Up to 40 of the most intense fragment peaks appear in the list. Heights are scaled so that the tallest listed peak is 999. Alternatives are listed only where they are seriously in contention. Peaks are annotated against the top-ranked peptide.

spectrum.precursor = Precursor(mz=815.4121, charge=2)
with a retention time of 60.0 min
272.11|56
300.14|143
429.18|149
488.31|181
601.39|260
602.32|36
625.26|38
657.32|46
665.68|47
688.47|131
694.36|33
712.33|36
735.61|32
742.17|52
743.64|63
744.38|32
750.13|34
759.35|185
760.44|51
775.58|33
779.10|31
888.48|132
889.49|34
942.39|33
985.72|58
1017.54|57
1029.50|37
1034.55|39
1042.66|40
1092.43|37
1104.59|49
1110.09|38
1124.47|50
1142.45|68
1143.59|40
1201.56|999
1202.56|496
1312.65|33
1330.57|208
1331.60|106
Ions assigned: 488.31 y4; 601.39 y5 +L; 688.47 y6 +S; 759.35 y7 +A; 888.48 y8 +E; 1017.54 y9 +E; 1104.59 y10 +S; 1201.56 y11 +P; 1330.57 y12 +E; 300.14 b2 +LW; 429.18 b3 +E; 742.17 b6 +PSE; 942.39 b8 +EA; 1029.50 b9 +S; 1142.45 b10 +L; 1312.65 y12-H2O; 1124.47 b10-H2O; 272.11 a2; 602.32 y5 M+1; 760.44 y7 M+1; 889.49 y8 M+1; 1143.59 b10 M+1; 1202.56 y11 M+1; 1331.60 y12 M+1
First choice: LWEPSEEASLPFPK - high
Modified residues: none; Molecular formula: C77H112N16O23; Explained intensity: 85%; Bond coverage: 9 of 13; Observed mass: 1628.810 Da

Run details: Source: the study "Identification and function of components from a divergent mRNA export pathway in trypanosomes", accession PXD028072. Sampled organism(s): Trypanosoma cruzi Dm28c. Affinity-purified proteins were run into 4–12% NuPAGE gel, silver-stained, excised and digested in-gel with trypsin; peptides were analysed by nano LC-MS/MS on C18 with an Orbitrap (data-dependent CID). Recorded for this sample: strain: Dm28c; genotype: wild type. Digestion was done with trypsin. The data come from LTQ Orbitrap XL ETD. Low-resolution MS/MS; allow 0.5 m/z on fragment masses.